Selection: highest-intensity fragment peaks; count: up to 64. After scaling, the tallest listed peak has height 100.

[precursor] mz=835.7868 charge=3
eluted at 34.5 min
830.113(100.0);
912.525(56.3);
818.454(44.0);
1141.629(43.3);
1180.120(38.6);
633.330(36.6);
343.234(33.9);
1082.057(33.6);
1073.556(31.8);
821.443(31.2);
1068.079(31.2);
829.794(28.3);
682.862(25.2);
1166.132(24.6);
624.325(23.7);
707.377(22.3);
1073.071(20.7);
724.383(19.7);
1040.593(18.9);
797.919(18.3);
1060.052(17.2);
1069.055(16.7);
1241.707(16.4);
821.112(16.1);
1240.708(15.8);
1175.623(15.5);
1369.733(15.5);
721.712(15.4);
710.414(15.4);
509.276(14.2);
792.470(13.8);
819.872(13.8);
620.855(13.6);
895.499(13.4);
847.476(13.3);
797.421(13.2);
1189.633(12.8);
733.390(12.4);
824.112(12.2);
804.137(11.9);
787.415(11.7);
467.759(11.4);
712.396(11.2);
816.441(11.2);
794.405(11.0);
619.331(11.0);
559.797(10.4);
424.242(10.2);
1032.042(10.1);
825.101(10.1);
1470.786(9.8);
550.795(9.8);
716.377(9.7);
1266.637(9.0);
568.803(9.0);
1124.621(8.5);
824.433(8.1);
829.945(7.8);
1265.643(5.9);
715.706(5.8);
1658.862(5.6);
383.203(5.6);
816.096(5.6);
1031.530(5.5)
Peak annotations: y3+ +PVK = 343.234, y8+ = 912.525, y9+ +Q = 1040.593, y10+ +T = 1141.629, y11+ +V = 1240.708, y11++ = 620.855, y12+ +E = 1369.733, y13+ +T = 1470.786, y15+ +ST = 1658.862, y15++ = 829.945, b3+ +RPE = 383.203, b6+ +LLT = 710.414, b7+ +H = 847.476, b7++ = 424.242, b8++ +S = 467.759, b10++ +TT = 568.803, b11+ +E = 1265.643, b11++ = 633.330, b12++ +V = 682.862, b13++ +T = 733.390, b14++ +Q = 797.421, b18++ = 1031.530, b19++ +T = 1082.057, b21++ +PV = 1180.120, y8-NH3+ = 895.499, y10-NH3+ = 1124.621, y21-H2O++ = 1166.132, b9-H2O++ = 509.276, b10-H2O++ = 559.797, b11-H2O++ = 624.325, b13-H2O++ = 724.383, b19-H2O++ = 1073.071, b19-NH3++ = 1073.556, p-H2O+++ = 829.794, p-NH3+++ = 830.113, b14++ isotope = 797.919, y11+ isotope = 1241.707, b11+ isotope = 1266.637
Match: RPELLTHSTTEVTQPRTNTPVK
Confidence in the match: 99%
Molecular formula: C107H181N33O36
Monoisotopic mass: 2504.3347 Da
Precursor mass error: +1.5 ppm
Bonds covered: 13 of 21

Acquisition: The sample analysed here came from Homo sapiens. Sample conditions: strain: U2OS; treatment: untreated; time: 0 h; extract: His10-SUMO-2 conjugate purification (denaturing). Digested with trypsin. The experiment used HCD for fragmentation.